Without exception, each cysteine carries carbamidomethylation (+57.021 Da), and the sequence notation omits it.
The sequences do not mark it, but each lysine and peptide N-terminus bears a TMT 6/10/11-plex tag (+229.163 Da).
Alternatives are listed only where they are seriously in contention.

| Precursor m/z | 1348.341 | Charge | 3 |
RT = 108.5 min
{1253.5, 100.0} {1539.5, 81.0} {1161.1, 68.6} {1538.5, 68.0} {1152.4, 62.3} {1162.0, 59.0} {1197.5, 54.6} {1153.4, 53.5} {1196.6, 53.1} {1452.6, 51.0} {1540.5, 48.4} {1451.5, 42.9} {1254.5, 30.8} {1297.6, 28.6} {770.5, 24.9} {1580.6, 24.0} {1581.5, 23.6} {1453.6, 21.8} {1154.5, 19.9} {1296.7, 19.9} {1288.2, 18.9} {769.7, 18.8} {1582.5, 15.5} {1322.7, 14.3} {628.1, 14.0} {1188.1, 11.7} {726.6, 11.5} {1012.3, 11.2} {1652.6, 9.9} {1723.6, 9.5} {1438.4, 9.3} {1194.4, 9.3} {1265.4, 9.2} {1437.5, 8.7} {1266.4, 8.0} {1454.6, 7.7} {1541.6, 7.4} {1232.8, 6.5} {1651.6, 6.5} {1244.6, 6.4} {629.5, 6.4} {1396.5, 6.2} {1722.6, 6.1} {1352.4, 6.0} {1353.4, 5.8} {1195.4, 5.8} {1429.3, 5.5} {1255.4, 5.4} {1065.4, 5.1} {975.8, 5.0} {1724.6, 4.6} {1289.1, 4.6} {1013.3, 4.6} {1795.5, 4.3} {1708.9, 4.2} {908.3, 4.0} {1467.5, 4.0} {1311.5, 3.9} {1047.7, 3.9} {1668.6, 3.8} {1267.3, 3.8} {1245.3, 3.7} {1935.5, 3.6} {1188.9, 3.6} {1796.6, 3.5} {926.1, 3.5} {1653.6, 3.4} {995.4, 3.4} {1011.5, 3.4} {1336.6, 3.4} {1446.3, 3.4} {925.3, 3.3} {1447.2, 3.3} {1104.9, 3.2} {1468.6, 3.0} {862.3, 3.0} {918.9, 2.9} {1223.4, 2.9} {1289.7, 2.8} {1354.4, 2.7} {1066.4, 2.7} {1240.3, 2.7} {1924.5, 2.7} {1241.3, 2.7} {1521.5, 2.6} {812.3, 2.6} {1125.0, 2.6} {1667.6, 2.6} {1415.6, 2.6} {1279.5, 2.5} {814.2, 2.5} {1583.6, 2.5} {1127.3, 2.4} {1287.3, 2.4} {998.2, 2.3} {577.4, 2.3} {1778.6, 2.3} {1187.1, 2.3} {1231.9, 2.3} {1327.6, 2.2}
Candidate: TLYEEAEEASDISQQVANLAISPTTPGPSWPGDALR
Assignment confidence: high, 99%
Molecular formula: C174[13C]4H277N44[15N]O62
Matched intensity: 55%
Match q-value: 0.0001
Source protein: Neurochondrin (Ncdn, Q9Z0E0)
Protein positions: 427-462
Organism: Mus musculus
Order taken from the database: T1-E7, S10-D11, Q14-L19, P23-T24, P26-G27, P28-S29, P31-R36
Fragment annotation:
* 628.1 = y6
* 726.6 = y14^2+
* 769.7 = y15^2+
* 814.2 = y7
* 908.3 = a6
* 998.2 = y9
* 1065.4 = b7
* 1066.4 = b7 13C
* 1152.4 = y11
* 1153.4 = y11 13C
* 1161.1 = b19^2+
* 1194.4 = b8
* 1195.4 = b8 13C
* 1196.6 = b20^2+
* 1231.9 = y24^2+
* 1253.5 = y12
* 1254.5 = y12 13C
* 1265.4 = b9
* 1266.4 = b9 13C
* 1296.7 = b22^2+
* 1451.5 = y14
* 1467.5 = b11
* 1468.6 = b11 13C
* 1521.5 = y15-NH3
* 1538.5 = y15
* 1539.5 = y15 13C
* 1580.6 = b12
* 1581.5 = b12 13C
* 1651.6 = y16
* 1667.6 = b13
* 1722.6 = y17
* 1778.6 = b14-NH3

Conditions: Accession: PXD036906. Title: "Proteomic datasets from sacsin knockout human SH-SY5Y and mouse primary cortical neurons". Material from Mus musculus was analysed. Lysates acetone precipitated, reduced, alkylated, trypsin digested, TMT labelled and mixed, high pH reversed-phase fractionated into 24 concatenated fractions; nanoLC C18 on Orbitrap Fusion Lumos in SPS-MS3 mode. Digestion of the proteins employed trypsin. Frag. method: CID. Low-resolution MS/MS; allow 0.5 m/z on fragment masses.